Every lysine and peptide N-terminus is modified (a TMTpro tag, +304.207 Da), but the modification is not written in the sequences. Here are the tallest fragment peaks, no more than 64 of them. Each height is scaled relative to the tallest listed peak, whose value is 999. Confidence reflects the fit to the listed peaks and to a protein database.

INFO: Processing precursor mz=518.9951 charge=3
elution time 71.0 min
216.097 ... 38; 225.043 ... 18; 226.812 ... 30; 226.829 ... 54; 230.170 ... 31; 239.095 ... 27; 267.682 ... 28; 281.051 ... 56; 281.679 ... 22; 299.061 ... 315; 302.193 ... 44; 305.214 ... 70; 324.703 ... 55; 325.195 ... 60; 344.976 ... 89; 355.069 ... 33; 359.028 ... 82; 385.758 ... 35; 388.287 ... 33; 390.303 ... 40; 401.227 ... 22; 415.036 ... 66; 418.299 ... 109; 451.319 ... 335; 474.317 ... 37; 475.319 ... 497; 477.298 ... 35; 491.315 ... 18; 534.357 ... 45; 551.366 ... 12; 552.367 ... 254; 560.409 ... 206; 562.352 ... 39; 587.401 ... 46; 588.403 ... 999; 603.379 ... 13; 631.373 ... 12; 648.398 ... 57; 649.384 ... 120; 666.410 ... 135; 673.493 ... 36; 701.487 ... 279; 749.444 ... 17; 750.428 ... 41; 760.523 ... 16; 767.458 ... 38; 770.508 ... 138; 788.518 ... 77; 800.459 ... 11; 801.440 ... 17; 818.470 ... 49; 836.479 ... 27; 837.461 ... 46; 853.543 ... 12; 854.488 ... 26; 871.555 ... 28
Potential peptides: {"LGLLSTNTK": "99%"}
Monoisotopic mass: 1553.9638 Da
Backbone bonds with an ion: 8 of 8
From protein: Uncharacterized protein (Bd0674, Q6MQ13)
Residues: 39-47
Taxon: Bdellovibrio bacteriovorus
Order not fixed by the main ion series: none
Annotated peaks: 588.403 [b3] | 475.319 [b2] | 451.319 [y1] | 701.487 [b4] | 552.367 [y2] | 560.409 [a3] | 770.508 [b5-18] | 666.410 [y3] | 649.384 [y3-17] | 418.299 [b1] | 788.518 [b5] | 305.214 [intact tag] | 325.195 [y3-17^2+] | 648.398 [y3-18] | 324.703 [y3-18^2+] | 837.461 [y5-17] | 534.357 [y2-18] | 750.428 [y4-17] | 390.303 [a1] | 216.097 [int(TN)] | 767.458 [y4] | 673.493 [a4] | 267.682 [y2-18^2+] | 871.555 [b6-18] | 836.479 [y5-18] | 854.488 [y5] | 749.444 [y4-18] | 760.523 [a5]

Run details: The sample originates from Bdellovibrio bacteriovorus HD100. Sample conditions: strain: HD100 and K-12 MG1655; material: cell pellet; genotype: wild type; medium: Ca/HEPES buffer. enzyme=trypsin. MS used: Orbitrap Fusion Lumos.